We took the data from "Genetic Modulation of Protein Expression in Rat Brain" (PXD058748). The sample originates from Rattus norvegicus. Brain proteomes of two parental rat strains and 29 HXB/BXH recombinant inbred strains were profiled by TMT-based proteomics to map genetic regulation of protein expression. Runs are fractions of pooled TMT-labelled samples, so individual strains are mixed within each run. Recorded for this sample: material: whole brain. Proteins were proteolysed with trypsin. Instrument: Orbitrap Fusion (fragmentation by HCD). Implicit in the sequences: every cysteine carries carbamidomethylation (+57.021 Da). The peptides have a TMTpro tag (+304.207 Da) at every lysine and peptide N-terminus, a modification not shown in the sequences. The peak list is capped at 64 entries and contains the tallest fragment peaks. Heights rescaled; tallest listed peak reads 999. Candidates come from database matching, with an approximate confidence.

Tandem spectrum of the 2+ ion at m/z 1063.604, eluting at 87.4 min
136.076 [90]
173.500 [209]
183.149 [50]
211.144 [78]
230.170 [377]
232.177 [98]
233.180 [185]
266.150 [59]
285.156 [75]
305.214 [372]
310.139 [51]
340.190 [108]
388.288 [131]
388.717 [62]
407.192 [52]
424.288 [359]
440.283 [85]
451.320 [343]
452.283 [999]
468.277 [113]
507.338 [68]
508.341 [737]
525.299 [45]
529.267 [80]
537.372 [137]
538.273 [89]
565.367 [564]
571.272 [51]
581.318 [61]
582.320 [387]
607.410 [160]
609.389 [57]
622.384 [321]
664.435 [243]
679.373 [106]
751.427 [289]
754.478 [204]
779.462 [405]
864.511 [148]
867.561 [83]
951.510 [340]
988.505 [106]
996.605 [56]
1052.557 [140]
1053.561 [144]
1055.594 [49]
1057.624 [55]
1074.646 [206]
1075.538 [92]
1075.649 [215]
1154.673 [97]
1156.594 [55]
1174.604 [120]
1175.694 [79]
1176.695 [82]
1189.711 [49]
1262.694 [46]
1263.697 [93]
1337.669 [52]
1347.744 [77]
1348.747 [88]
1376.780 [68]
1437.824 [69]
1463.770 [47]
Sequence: FIVDGDTPLIENGK (high)
Monoisotopic mass: 2125.1916 Da | Protein match: Unconventional myosin-Id (Myo1d, Q63357) | Organism: Rattus norvegicus | Precursor neutral mass: 2125.193 Da | Residues the ladder does not order: G5-D6, P8-L9
Peak assignments:
- b1, 452.283
- y2, 508.341
- b2, 565.367
- b4, 779.462
- cleaved tag, 305.214
- a1, 424.288
- y1, 451.320
- b6, 951.510
- y3, 622.384
- y4, 751.427
- b3, 664.435
- y7 M+1, 1075.649
- y7, 1074.646
- y5, 864.511
- b7 M+1, 1053.561
- b7, 1052.557
- a2, 537.372
- y10 M+1, 1348.747
- y8 M+1, 1176.695
- y8, 1175.694
- int. PL, 211.144
- y10, 1347.744
- y7-17, 1057.624
- int. PL-28, 183.149
- b9, 1262.694